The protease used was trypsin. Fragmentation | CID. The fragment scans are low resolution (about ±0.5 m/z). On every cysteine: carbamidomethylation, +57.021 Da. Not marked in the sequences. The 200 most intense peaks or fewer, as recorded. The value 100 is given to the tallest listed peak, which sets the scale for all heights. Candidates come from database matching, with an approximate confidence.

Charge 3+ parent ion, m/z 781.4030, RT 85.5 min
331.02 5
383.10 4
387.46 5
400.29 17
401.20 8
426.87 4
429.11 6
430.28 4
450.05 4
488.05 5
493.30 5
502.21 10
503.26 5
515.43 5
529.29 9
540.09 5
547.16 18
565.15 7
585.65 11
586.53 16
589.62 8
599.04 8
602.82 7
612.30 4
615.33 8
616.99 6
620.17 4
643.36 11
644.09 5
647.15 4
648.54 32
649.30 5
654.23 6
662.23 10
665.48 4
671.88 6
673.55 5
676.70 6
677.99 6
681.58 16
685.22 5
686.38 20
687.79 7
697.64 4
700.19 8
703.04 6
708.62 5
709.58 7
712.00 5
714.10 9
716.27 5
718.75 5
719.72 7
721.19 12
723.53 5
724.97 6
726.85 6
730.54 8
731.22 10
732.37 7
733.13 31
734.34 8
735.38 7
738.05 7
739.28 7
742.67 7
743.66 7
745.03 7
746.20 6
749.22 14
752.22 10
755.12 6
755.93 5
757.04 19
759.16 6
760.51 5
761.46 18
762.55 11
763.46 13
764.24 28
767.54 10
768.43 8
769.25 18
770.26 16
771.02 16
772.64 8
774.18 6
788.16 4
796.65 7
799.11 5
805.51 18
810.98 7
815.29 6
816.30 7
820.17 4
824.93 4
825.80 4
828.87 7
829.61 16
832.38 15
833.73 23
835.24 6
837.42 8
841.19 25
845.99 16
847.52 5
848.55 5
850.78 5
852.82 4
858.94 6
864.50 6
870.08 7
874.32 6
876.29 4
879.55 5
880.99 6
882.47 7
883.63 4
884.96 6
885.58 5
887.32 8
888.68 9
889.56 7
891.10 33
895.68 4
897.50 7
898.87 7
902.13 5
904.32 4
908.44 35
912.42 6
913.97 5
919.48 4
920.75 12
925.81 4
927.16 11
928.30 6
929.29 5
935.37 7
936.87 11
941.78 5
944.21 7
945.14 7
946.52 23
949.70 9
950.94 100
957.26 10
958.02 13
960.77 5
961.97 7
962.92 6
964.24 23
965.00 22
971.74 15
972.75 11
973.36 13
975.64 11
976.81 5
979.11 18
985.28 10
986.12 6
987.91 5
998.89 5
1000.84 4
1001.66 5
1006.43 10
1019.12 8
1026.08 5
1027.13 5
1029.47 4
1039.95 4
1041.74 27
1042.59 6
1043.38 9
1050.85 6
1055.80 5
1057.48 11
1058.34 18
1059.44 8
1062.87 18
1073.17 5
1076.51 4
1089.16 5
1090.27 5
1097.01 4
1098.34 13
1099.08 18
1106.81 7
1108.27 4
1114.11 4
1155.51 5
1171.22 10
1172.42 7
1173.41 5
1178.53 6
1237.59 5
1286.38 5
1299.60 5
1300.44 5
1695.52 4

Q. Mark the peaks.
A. 502.21: y4, 615.33: y5, 686.38: y6, 1043.38: y9, 643.36: y11(2+), 700.19: y12(2+), 757.04: y13(2+), 805.51: y14(2+), 841.19: y15(2+), 971.74: y18(2+), 662.23: b7, 733.13: b8, 1057.48: b11, 529.29: b11(2+), 585.65: b12(2+), 1299.60: b13, 764.24: b15(2+), 503.26: y4 isotope, 1300.44: b13 isotope

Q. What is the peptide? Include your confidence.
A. {"VGDEGGFAPNILENNEALELLK": 0.99}